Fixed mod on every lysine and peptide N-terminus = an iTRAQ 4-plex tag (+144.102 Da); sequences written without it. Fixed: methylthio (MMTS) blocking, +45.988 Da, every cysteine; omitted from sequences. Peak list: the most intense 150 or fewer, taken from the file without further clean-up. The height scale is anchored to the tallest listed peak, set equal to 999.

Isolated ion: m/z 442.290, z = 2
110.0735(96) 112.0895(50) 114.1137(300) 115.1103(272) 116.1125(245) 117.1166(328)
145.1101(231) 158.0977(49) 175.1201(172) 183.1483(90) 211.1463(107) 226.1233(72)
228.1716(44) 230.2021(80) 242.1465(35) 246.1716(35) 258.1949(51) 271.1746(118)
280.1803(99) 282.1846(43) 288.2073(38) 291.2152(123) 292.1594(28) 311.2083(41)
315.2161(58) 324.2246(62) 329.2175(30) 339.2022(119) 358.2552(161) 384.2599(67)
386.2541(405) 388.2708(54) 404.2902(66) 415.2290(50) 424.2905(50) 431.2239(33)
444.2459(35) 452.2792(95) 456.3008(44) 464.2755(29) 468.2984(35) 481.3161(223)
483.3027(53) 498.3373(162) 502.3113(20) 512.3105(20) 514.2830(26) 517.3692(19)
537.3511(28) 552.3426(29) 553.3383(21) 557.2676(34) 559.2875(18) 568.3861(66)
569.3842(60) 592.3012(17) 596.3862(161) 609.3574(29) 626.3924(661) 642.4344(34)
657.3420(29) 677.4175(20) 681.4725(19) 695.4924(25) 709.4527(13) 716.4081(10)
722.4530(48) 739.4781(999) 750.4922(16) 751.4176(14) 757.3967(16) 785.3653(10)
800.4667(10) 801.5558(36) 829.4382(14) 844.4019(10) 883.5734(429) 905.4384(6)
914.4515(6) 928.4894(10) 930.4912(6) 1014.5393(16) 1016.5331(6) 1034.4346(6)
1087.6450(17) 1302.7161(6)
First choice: IGAPLIR, probability 0.95
Modifications: only the fixed ones; Molecular formula: C38[13C]3H74N11[15N]O9; Calculated monoisotopic mass: 882.5773 Da; Matched intensity: 52%; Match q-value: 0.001; Neutral mass: 882.565 Da; Order not shown by the fragments: none
Peak annotations: 114.1137 reporter ion, 115.1103 reporter ion, 116.1125 reporter ion, 117.1166 reporter ion, 145.1101 whole tag, 175.1201 y(1), 230.2021 a(1), 258.1949 b(1), 271.1746 y(2)-17, 282.1846 internal APL, 288.2073 y(2), 315.2161 b(2), 339.2022 internal GAPL, 358.2552 a(3), 384.2599 y(3)-17, 386.2541 b(3), 481.3161 y(4)-17, 483.3027 b(4), 498.3373 y(4), 552.3426 y(5)-17, 596.3862 b(5), 626.3924 y(6)

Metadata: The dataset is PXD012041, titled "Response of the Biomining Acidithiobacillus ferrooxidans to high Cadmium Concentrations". Sample organism: Acidithiobacillus ferrooxidans ATCC 53993. Sample conditions: strain: ATCC 53993; material: cells; itraq mix: control (114), adapted to 100 mM CdSO4 (115), 60 min shock in 75 mM CdSO4 (116). The protease used was trypsin. Tandem mass spectra were obtained on TripleTOF 5600.